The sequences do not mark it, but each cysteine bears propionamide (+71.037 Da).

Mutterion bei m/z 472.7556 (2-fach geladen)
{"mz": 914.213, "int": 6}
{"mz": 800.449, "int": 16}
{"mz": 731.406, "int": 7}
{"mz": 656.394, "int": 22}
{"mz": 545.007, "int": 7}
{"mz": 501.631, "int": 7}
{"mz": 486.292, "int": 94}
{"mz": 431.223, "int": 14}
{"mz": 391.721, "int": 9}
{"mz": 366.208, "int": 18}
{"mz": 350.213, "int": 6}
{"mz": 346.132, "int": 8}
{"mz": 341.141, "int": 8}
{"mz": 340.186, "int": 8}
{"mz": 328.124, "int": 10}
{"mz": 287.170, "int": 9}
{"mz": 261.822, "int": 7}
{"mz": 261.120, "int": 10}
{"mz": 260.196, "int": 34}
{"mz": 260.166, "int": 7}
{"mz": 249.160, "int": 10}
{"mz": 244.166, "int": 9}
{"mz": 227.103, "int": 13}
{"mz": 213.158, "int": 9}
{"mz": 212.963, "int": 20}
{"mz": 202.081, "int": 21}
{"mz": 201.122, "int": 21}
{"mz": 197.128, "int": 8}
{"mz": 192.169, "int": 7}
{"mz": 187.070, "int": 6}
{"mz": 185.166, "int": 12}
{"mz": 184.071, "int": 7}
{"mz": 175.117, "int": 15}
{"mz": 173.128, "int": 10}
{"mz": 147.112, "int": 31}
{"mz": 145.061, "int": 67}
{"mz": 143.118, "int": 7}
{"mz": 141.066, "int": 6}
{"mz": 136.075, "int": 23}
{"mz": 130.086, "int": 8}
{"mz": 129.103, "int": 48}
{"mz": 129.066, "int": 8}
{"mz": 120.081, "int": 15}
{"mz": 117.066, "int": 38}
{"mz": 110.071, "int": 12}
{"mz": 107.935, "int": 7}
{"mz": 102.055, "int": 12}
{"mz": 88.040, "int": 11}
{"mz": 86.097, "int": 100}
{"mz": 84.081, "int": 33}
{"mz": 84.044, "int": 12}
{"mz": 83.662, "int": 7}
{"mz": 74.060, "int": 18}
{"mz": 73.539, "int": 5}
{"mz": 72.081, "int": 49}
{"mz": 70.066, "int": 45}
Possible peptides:
1. SGGSGIPELK | confident
Matched intensity: 61%
Backbone bonds with an ion: 7 of 9
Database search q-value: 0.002
Precursor neutral mass: 943.497 Da
Residues whose order the peaks leave open: S1-G2, P7-E8
Annotated peaks: 70.066 (imm P), 84.044 (imm E-H2O), 84.081 (imm K-NH3), 86.097 (imm L/I), 102.055 (imm E), 117.066 (a2), 129.103 (y1-H2O), 130.086 (y1-NH3), 145.061 (b2), 147.112 (y1), 184.071 (b3-H2O), 202.081 (b3), 227.103 (int PE), 260.196 (y2), 328.124 (b5-H2O), 340.186 (int IPE), 346.132 (b5), 391.721 (y8-H2O(2+)), 486.292 (y4), 656.394 (y6), 800.449 (y8)

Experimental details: The origin of the sample is Bos taurus. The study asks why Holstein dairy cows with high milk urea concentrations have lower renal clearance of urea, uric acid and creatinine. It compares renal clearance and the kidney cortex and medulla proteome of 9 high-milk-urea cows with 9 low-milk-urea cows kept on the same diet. Conditions of this sample: strain: German Holstein; material: kidney cortex and medulla; medium: total mixed ration, 15% crude protein. The protease here was trypsin. The instrument used was Q Exactive HF.